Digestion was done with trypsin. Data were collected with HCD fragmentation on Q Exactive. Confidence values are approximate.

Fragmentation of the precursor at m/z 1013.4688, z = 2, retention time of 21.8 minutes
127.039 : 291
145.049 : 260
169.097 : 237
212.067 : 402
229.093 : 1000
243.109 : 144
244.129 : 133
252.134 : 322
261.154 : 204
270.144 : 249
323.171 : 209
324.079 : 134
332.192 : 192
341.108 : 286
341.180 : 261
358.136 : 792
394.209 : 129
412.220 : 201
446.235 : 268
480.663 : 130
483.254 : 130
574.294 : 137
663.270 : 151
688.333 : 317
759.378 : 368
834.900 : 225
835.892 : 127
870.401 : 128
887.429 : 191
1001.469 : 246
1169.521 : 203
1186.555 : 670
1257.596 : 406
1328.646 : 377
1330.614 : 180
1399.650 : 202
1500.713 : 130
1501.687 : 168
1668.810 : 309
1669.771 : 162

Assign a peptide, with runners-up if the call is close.
NNEPATAAAGQNQANQNANK (very strong)

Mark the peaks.
169.10 [int PA] | 212.07 [b(2)-NH3] | 229.09 [b(2)] | 243.11 [int QN] | 244.13 [y(2)-NH3] | 252.13 [int PAT-H2O] | 261.15 [y(2)] | 270.14 [int PAT] | 332.19 [y(3)] | 341.11 [b(3)-NH3] | 341.18 [int PATA] | 358.14 [b(3)] | 412.22 [int PATAA] | 446.24 [y(4)] | 483.25 [int PATAAA] | 574.29 [y(5)] | 688.33 [y(6)] | 759.38 [y(7)] | 834.90 [y(17)²⁺] | 870.40 [y(8)-NH3] | 887.43 [y(8)] | 1001.47 [y(9)] | 1169.52 [y(11)-NH3] | 1186.56 [y(11)] | 1257.60 [y(12)] | 1328.65 [y(13)] | 1399.65 [y(14)] | 1500.71 [y(15)] | 1668.81 [y(17)]

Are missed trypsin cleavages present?
There are none.